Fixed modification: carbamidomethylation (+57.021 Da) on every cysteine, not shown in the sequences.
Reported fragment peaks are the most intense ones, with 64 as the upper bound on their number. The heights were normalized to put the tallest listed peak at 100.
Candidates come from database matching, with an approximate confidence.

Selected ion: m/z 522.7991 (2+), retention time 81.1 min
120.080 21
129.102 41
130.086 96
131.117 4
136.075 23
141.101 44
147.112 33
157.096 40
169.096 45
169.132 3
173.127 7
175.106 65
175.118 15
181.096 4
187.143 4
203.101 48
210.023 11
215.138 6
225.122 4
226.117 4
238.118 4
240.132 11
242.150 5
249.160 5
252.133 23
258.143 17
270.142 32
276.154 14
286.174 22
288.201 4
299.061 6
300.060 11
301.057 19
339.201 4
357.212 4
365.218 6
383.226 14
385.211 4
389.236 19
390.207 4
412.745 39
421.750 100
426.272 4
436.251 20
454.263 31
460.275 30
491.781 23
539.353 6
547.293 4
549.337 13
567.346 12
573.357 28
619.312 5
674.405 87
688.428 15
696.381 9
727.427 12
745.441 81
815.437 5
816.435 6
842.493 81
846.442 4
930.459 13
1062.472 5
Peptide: TTPATLALEK
Reliability: 99%
Modifications: none
Chemical formula: C46H81N11O16
Backbone bonds with an ion: 8 of 9
Protein match: Titin (TTN, Q8WZ42)
Residues: 17796-17805
Taxon: Homo sapiens
Residues the ladder does not order: none
What each peak is:
120.080 21 n/a
129.102 41 y1-H2O
130.086 96 y1-NH3
131.117 4 n/a
136.075 23 n/a
141.101 44 PA-CO internal
147.112 33 y1
157.096 40 n/a
169.096 45 PA internal
169.132 3 n/a
173.127 7 n/a
175.106 65 a2
175.118 15 n/a
181.096 4 n/a
187.143 4 TL-CO internal
203.101 48 b2
210.023 11 n/a
215.138 6 TL internal
225.122 4 n/a
226.117 4 n/a
238.118 4 n/a
240.132 11 n/a
242.150 5 n/a
249.160 5 n/a
252.133 23 TPA-H2O internal
258.143 17 y2-H2O
270.142 32 TPA internal
276.154 14 y2
286.174 22 ATL internal
288.201 4 n/a
299.061 6 n/a
300.060 11 n/a
301.057 19 n/a
339.201 4 n/a
357.212 4 ATLA internal
365.218 6 n/a
383.226 14 PATL internal
385.211 4 n/a
389.236 19 y3
390.207 4 n/a
412.745 39 y8-H2O²⁺
421.750 100 y8²⁺
426.272 4 n/a
436.251 20 n/a
454.263 31 PATLA internal
460.275 30 y4
491.781 23 n/a
539.353 6 n/a
547.293 4 n/a
549.337 13 n/a
567.346 12 PATLAL internal
573.357 28 y5
619.312 5 n/a
674.405 87 y6
688.428 15 n/a
696.381 9 n/a
727.427 12 y7-H2O
745.441 81 y7
815.437 5 n/a
816.435 6 n/a
842.493 81 y8
846.442 4 n/a
930.459 13 n/a
1062.472 5 n/a

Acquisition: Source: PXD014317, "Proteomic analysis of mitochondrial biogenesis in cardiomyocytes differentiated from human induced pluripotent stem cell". Species in the dataset: Homo sapiens and Mus musculus. Sample conditions: material: iPSC-derived cardiomyocytes; time: day 115 of differentiation; extract: mitochondria-enriched protein extract. The digesting enzyme was trypsin. Instrument used: Q Exactive.